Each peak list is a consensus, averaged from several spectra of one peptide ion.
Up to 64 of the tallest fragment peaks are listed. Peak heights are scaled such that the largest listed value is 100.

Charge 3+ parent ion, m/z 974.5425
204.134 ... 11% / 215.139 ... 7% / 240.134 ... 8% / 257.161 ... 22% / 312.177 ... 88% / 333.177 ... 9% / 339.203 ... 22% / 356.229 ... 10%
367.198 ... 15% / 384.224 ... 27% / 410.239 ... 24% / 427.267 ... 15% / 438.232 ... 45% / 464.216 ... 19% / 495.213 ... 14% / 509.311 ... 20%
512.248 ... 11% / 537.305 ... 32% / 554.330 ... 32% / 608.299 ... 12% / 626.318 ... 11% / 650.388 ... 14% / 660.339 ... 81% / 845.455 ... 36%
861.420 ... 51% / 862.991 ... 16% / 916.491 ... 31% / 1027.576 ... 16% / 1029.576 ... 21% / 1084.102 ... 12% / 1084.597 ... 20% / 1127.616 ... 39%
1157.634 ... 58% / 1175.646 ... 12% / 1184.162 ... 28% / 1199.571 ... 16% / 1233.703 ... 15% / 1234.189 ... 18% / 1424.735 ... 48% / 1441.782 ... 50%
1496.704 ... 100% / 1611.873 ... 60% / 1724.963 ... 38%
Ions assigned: y2 +GK at 204.134, y3 +E at 333.177, y4 +M at 464.216, y6 +PV at 660.339, y8 +GK at 845.455, y9 +A at 916.491, y10 +L at 1029.576, y12 +GA at 1157.634, y15 +GNI at 1441.782, y18 +LGL at 1724.963, y18^2 at 862.991, y23^2 at 1084.597, y26^2 +VIS at 1234.189, b4 at 384.224, b6 +AV at 554.330, y25-H2O^2 at 1175.646, b4-NH3 at 367.198, b5-NH3 at 438.232, b6-NH3 at 537.305, b7-NH3 at 650.388, a3 at 257.161, a4 at 356.229
Peptide: GNLVAVISN[Deamidated]GTAVLGLGNIGALAGKPVMEGK
Probability: 0.80
Not ruled out: GN[Deamidated]LVAVISNGTAVLGLGNIGALAGKPVMEGK 0.15
Too few site-determining ions to place the modification firmly.
Protein: NADP-dependent malic enzyme (maeB, P76558)
Position in protein: 64-94
Organism: Escherichia coli

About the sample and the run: Organism: Escherichia coli. Fragment ions were generated by HCD.